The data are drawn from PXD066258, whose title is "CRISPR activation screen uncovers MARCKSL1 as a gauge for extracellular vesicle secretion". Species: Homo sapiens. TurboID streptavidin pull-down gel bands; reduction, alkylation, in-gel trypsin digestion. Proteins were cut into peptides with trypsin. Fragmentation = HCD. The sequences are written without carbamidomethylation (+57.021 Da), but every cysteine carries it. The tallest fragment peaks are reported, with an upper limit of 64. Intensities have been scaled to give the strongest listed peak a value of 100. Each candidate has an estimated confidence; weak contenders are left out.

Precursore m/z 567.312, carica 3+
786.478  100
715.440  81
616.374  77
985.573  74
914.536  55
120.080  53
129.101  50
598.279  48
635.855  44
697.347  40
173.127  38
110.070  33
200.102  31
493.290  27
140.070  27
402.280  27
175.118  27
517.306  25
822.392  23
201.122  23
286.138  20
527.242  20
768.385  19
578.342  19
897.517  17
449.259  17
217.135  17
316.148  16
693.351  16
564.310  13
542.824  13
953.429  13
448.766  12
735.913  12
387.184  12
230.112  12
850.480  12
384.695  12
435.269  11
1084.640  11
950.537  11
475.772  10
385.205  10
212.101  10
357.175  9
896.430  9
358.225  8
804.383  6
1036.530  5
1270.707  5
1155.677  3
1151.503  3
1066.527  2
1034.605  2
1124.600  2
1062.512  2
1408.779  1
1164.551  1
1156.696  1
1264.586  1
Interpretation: QTSLDAVAQAVVDRVK
Match probability: 99%
Calculated monoisotopic mass: 1698.9264 Da; Explained intensity: 76%; Bond coverage: 11 of 15; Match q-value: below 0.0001; Source protein: TGF-beta-activated kinase 1 and MAP3K7-binding protein 1 (TAB1, Q15750); Residues: 320-335; Protein's organism: Homo sapiens; Observed mass: 1698.914 Da; Order not shown by the fragments: Q1-T2, S3-L4, R14-K16
Assigned peaks:
y1-H2O 129.101
SL-CO internal 173.127
AQ internal 200.102
SL internal 201.122
b2-H2O 212.101
b2 230.112
DAV internal 286.138
SLD internal 316.148
DAVA internal 357.175
y6 2+ 358.225
AVVD internal 385.205
SLDA internal 387.184
y3 402.280
y8-H2O 2+ 448.766
y8-NH3 2+ 449.259
y9 2+ 493.290
y4 517.306
b5-H2O 527.242
y10 2+ 542.824
y11 2+ 578.342
b6-H2O 598.279
y5 616.374
y12 2+ 635.855
b7-H2O 697.347
y6 715.440
y14 2+ 735.913
b8-H2O 768.385
y7 786.478
y8-NH3 897.517
y8 914.536
y9 985.573
y10 1084.640
y11 1155.677
y12 1270.707